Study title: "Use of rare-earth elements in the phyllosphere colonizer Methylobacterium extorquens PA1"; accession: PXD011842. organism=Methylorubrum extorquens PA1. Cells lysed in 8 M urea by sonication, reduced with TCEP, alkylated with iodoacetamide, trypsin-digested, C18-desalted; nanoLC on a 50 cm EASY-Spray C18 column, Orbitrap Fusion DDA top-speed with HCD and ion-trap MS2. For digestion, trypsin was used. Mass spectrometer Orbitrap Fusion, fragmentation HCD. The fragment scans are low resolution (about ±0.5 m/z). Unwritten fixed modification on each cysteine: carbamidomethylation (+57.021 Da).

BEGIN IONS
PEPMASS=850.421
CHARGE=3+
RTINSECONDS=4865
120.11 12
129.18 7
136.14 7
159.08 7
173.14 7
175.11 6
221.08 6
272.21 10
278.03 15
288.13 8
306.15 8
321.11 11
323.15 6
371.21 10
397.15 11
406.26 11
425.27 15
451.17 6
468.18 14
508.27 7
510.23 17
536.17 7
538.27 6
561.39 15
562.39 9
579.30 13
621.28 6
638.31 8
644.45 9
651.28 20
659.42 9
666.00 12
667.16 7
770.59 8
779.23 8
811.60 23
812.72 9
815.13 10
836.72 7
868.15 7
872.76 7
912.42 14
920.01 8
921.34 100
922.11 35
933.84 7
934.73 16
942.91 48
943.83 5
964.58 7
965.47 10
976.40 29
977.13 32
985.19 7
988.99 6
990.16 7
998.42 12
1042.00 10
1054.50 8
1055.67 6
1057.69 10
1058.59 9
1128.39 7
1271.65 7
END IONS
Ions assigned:
- y1 +R, 175.11
- y5, 561.39
- y7 +HI, 811.60
- y7²⁺, 406.26
- y9 +FV, 1057.69
- y10²⁺ +V, 579.30
- y11 +D, 1271.65
- y14²⁺ +GGK[Carbamyl], 779.23
- y15²⁺ +D, 836.72
- y17²⁺ +PD, 942.91
- b2 +GY, 221.08
- b3 +G, 278.03
- b4 +F, 425.27
- b5 +I, 538.27
- b9-NH3, 976.40
- a9, 965.47
- immonium F, 120.11
- immonium Y, 136.14
- y7 isotope, 812.72
Interpretation: GYGFIQPDDGGK[Carbamyl]DVFVHISAVER (0.80)
Measured neutral mass: 2548.241 Da